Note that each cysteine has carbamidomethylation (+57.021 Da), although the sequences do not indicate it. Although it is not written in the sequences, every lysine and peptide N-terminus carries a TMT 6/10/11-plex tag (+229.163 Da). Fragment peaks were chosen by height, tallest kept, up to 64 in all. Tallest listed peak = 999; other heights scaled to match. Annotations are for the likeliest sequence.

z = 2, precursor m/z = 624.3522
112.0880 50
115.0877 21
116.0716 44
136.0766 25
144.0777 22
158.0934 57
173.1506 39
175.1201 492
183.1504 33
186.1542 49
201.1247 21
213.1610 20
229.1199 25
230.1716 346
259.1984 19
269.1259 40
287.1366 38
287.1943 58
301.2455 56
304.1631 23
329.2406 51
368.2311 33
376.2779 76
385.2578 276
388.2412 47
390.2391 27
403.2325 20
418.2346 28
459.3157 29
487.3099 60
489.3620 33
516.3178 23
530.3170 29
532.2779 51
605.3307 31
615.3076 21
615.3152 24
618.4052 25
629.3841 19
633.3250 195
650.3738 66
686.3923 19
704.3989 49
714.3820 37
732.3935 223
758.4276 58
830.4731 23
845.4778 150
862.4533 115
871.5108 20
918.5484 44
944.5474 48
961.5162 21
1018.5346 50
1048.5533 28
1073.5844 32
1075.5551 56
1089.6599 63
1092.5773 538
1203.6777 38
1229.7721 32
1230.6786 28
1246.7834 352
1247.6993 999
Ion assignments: 112.09 immonium R-NH3; 158.09 y1-NH3; 175.12 y1; 230.17 whole tag; 259.20 a1; 287.14 y2-NH3; 287.19 b1; 304.16 y2; 390.24 a2; 403.23 y3; 418.23 b2; 516.32 y4; 532.28 b3; 605.33 a4; 615.32 b4-H2O; 633.33 b4; 704.40 a5; 714.38 b5-H2O; 732.39 b5; 830.47 y7; 845.48 b6; 944.55 b7; 961.52 y8; 1073.58 b8; 1247.70 precursor
Shortlist:
1. GMNTVLVER | 99%
Modified residues: only the fixed ones
Monoisotopic mass: 1246.6906 Da
Error: -0.6 ppm
Cleavages seen: 8 of 8
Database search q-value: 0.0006
From protein: Dihydrolipoyl dehydrogenase (pdhL, Q0KBV8)
Residues: 143-151
Neutral mass: 1246.690 Da
Cleavage: one end was not made by the enzyme
Order not shown by the fragments: none

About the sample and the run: Sampled organism(s): Cupriavidus necator H16. Sample details: strain: H16; material: cells. The protease used was trypsin. The mass spectrometer used for acquisition was Q Exactive. Fragment m/z values are singly charged equivalents where a charge could be assigned, and as recorded otherwise.